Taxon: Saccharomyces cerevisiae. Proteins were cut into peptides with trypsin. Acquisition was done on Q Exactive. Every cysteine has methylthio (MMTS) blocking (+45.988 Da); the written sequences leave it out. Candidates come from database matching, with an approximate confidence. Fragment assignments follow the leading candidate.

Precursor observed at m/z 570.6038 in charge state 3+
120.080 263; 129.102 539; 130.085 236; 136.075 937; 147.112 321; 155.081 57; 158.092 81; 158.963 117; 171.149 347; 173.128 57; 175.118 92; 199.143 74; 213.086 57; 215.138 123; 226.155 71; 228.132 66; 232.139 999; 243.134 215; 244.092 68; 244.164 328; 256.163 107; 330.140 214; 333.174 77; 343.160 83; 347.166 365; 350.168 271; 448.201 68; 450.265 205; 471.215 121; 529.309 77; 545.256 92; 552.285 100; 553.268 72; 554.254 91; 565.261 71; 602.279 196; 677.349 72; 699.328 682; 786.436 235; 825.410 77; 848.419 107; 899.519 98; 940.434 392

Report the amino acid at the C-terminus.
Lysine (K).

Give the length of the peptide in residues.
15 residues in total.

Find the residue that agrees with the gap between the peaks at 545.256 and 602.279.
gap=57.023; residue=glycine (G); residue mass=57.021

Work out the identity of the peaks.
  147.112 y1
  333.174 y3
  448.201 y4
  545.256 y5
  602.279 y6
  699.328 y7
  350.168 y7(2+)
  848.419 b7
  129.102 y1-18
  130.085 y1-17
  120.080 imm. F
  136.075 imm. Y

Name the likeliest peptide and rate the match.
NKVFETEYPGPN(deam)GEK
Confidence in the match: 98%
Also possible: none in contention

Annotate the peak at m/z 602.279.
m/z 602.279 is identified as y6, representing the last 6 residues (GPNGEK), charge 1+.

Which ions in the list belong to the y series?
y1, y3, y4, y5, y6 and y7.